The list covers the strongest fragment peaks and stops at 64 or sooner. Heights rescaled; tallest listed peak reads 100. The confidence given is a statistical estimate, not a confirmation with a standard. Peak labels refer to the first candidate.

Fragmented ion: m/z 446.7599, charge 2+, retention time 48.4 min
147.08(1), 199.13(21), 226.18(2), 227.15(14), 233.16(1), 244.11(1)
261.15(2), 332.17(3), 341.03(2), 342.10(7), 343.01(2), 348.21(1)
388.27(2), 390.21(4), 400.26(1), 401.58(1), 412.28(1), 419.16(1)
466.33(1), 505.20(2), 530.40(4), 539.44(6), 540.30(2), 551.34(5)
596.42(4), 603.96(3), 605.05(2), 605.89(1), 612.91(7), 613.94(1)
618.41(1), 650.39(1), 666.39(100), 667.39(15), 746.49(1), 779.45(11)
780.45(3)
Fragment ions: 147.08 [y1 +K], 388.27 [y3 +IQ], 551.34 [y4 +Y], 666.39 [y5 +D], 779.45 [y6 +I], 390.21 [y6++], 227.15 [b2 +II], 342.10 [b3 +D], 618.41 [b5 +YI], 199.13 [a2], 667.39 [y5 isotope], 780.45 [y6 isotope]
Best hit: IIDYIQK
Certainty: 0.99
Mods: none
Chemical formula: C42H69N9O12
Matched intensity: 77%
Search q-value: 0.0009
Neutral mass: 891.505 Da

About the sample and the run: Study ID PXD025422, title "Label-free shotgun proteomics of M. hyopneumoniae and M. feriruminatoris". Species listed for the study: Mesomycoplasma hyopneumoniae 232 and Mycoplasma feriruminatoris. Sample conditions: strain: 232; material: cells; medium: Hayflick medium without glucose with 0.5% sodium pyruvate; time: 48 h growth. Protease: trypsin. Fragmentation by CID; spectra measured on LTQ Orbitrap Velos. The fragment scans are low resolution (about ±0.5 m/z).